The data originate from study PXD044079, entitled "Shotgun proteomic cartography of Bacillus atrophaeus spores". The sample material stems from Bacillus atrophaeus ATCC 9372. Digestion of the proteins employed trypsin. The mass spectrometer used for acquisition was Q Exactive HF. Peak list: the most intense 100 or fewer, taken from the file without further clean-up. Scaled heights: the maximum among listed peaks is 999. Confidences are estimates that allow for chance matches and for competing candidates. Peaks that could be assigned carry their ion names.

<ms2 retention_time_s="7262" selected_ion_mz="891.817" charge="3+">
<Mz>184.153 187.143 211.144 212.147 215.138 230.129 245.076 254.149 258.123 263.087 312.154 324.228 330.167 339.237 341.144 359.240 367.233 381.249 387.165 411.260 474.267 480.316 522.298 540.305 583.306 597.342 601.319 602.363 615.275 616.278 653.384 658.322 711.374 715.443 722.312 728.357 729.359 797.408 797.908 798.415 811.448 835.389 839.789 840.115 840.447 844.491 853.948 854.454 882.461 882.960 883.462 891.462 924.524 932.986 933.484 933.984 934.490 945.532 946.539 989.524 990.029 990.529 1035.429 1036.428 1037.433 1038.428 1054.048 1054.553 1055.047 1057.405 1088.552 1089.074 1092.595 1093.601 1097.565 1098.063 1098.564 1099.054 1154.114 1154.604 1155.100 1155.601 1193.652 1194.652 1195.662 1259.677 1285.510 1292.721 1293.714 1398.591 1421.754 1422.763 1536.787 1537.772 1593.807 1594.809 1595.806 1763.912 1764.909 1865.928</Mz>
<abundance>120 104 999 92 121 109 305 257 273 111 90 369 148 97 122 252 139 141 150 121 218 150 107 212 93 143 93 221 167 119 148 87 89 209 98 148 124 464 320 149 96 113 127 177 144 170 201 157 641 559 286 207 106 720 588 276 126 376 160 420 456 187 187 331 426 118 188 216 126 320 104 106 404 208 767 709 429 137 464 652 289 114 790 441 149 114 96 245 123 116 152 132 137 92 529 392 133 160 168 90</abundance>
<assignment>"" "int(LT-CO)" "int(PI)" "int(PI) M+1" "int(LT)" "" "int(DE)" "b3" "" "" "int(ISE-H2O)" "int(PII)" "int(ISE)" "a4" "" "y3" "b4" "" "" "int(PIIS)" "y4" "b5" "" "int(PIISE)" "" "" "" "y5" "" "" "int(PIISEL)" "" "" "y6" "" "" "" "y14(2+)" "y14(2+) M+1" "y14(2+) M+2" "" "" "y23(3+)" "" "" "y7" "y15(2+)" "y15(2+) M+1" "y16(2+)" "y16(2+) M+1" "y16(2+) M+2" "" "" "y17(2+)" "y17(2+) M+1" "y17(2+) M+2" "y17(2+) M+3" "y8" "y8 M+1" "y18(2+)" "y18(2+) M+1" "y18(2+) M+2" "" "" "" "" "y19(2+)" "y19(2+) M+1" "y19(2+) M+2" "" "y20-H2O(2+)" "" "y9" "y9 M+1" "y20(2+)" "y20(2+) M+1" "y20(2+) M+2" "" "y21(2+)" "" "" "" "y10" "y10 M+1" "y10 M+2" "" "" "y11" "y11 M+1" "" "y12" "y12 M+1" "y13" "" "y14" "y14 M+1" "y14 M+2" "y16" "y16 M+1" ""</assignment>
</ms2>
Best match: GVPIISELTGLGDEVTFTEIKDLAR [high]
Modifications: none
Formula: C119H197N29O40
Intensity explained: 74%
Bond coverage: 21 of 24
Protein: ATP synthase gamma chain (atpG, A0ABN3ZGM3)
Protein's organism: Bacillus atrophaeus
Measured neutral mass: 2672.429 Da
Order not fixed by the main ion series: G1-V2, L23-R25